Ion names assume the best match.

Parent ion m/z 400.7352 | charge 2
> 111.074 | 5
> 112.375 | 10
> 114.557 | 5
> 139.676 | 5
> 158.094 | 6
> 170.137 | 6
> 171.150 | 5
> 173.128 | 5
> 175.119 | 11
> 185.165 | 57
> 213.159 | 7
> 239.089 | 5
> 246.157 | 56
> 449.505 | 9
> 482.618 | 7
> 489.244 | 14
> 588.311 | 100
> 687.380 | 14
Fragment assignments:
- y5, 588.311
- a2, 185.165
- y2, 246.157
- y6, 687.380
- y4, 489.244
- y1, 175.119
- b2, 213.159
- y1-NH3, 158.094
Peptide: IVVQDAR
Confidence in the match: 99%
Close rivals: none close
Chemical formula: C34H61N11O11
Precursor error: +0.8 ppm
Share of listed intensity explained: 81%
Cleavages seen: 5 of 6
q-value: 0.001
Protein: Small ribosomal subunit protein bS16 (rpsP, S6A966)
Residues: 19-25
Observed mass: 799.456 Da
Stretches of unproven order: Q4-D5

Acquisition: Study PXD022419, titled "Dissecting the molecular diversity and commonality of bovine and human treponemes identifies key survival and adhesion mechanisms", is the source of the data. Conditions of this sample: organism: Treponema pedis; material: cell pellet. Proteolysis: trypsin. Instrument of acquisition: Q Exactive.